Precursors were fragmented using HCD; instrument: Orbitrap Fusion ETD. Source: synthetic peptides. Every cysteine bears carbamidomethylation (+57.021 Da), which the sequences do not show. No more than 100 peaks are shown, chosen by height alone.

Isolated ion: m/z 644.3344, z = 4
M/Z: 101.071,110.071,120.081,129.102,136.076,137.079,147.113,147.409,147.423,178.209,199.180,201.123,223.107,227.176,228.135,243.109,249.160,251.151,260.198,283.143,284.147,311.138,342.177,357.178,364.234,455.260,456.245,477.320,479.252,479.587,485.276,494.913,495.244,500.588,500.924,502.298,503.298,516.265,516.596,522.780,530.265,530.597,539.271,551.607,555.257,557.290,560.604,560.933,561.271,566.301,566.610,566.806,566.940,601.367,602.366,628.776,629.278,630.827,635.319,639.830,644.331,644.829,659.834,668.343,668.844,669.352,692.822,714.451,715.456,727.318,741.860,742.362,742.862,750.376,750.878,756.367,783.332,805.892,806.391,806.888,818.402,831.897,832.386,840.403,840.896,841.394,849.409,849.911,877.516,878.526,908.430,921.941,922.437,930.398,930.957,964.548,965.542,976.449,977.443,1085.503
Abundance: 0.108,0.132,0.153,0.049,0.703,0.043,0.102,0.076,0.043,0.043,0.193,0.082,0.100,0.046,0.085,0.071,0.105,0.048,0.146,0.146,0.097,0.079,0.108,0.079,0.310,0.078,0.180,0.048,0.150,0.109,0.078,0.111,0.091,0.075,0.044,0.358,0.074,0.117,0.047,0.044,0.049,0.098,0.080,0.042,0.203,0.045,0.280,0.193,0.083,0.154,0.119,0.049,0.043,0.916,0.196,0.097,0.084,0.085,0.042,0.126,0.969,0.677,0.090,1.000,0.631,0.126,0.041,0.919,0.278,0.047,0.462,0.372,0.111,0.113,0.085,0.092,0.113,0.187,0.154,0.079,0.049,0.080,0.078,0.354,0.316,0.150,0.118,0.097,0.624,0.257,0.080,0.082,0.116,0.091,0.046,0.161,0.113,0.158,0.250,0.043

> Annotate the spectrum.
m/z 147.113: y1+ +K
m/z 260.198: y2+ +L
m/z 502.298: y4+ +NQ
m/z 601.367: y5+ +V
m/z 714.451: y6+ +I
m/z 877.516: y7+ +Y
m/z 964.548: y8+ +S
m/z 227.176: b2+ +II
m/z 364.234: b3+ +H
m/z 477.320: b4+ +I
m/z 522.780: b9++
m/z 566.301: b10++ +S
m/z 639.830: b11++ +F
m/z 668.343: b12++ +G
m/z 741.860: b13++ +M(+15.99)
m/z 494.913: b13+++
m/z 805.892: b14++ +Q
m/z 849.409: b15++ +S
m/z 566.610: b15+++
m/z 129.102: y1-H2O+
m/z 485.276: y4-NH3+
m/z 557.290: b10-H2O++
m/z 630.827: b11-H2O++
m/z 659.834: b12-NH3++
m/z 840.403: b15-H2O++
m/z 921.941: b16-H2O++
m/z 922.437: b16-NH3++
m/z 199.180: a2+
m/z 644.331: p++++
m/z 228.135: int(IN)
m/z 243.109: int(NQ)
m/z 251.151: int(IH)
m/z 342.177: int(VNQ)
m/z 455.260: int(IVNQ)
m/z 101.071: imm(Q)
m/z 110.071: imm(H)
m/z 120.081: imm(F)
m/z 136.076: imm(Y)
m/z 137.079: imm(Y) isotope
m/z 495.244: b13+++ isotope
m/z 503.298: y4+ isotope
m/z 566.806: b10++ isotope
m/z 566.940: b15+++ isotope
m/z 602.366: y5+ isotope
m/z 668.844: b12++ isotope
m/z 669.352: b12++ 2nd isotope
m/z 715.456: y6+ isotope
m/z 742.362: b13++ isotope
m/z 742.862: b13++ 2nd isotope
m/z 806.391: b14++ isotope
m/z 806.888: b14++ 2nd isotope
m/z 840.896: b15-H2O++ isotope
m/z 841.394: b15-H2O++ 2nd isotope
m/z 849.911: b15++ isotope
m/z 878.526: y7+ isotope
m/z 965.542: y8+ isotope

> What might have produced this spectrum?
1) IIHINTTHNSFGM(+15.99)QSYIVNQLK | 99%

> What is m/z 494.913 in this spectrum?
The ion at m/z 494.913 is b13+++, corresponding to the first 13 residues (IIHINTTHNSFGM), charge 3+.

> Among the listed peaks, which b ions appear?
b2, b3, b4, b9, b10, b11, b12, b13, b14 and b15.

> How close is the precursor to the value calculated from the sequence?
The calculated m/z comes out at 644.3338, for an error of +1.0 ppm.

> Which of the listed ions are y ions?
y1, y2, y4, y5, y6, y7 and y8.